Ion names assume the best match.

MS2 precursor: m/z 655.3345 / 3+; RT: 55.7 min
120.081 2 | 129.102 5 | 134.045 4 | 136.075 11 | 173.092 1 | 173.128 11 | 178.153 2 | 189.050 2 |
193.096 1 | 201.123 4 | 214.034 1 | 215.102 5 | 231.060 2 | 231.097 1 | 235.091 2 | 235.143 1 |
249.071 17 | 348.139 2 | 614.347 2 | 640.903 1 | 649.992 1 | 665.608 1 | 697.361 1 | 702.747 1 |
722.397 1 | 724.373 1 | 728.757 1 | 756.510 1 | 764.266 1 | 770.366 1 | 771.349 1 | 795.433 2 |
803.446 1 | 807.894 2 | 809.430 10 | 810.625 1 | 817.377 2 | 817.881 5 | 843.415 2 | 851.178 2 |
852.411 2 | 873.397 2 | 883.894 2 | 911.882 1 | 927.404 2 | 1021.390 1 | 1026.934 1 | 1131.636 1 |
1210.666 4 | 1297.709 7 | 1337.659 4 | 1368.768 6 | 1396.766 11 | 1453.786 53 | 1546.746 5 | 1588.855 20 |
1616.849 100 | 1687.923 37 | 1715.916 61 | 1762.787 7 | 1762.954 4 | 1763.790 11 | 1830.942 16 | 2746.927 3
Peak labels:
134.045: y1 +D
249.071: y2 +D
348.139: y3 +V
697.361: b7
1210.666: b11
1396.766: b13 +SV
1453.786: b14 +G
1616.849: b15 +Y
1715.916: b16 +V
1830.942: b17 +D
231.060: y2-H2O
852.411: y16-NH3^2+
1368.768: a13
1588.855: a15
1687.923: a16
173.128: internal-IS-CO
201.123: internal-IS
215.102: internal-VD
120.081: imm. F
136.075: imm. Y
Match: SRPGLGEPRFISVGYVDD, probability 0.90
Modifications: none
Chemical formula: C87H134N24O28
Calculated mass: 1962.9799 Da
Bonds covered: 7 of 17
Precursor neutral mass: 1962.982 Da
Order taken from the database: S1-E7, P8-I11, S12-V13

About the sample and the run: In terms of species, the sample is from Bos taurus. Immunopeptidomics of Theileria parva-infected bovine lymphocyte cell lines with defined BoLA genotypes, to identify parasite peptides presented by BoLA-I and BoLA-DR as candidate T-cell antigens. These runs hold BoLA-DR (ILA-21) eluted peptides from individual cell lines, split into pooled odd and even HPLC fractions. Note that the peptides were measured with no protease digestion.